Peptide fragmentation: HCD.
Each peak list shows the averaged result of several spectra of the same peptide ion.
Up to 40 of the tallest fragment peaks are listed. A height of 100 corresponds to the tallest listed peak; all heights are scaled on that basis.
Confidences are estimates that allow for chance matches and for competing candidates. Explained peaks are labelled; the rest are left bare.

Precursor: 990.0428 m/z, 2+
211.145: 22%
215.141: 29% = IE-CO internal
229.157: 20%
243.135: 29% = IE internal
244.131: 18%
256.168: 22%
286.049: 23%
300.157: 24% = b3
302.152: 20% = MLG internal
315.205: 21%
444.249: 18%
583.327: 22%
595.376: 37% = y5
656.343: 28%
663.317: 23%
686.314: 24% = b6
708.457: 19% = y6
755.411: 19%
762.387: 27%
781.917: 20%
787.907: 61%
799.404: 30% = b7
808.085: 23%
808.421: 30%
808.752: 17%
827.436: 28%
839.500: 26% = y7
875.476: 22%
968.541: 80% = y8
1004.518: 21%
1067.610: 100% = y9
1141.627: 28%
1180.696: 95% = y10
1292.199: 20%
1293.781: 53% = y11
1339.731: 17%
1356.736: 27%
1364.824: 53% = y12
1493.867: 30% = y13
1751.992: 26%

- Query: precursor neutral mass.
  Result 1978.071 Da; calc: (m/z − 1.00728) × 2.

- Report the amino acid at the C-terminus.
  R = arginine.

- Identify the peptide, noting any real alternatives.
  1. GIEWEALLVEMLGLLHR, 0.99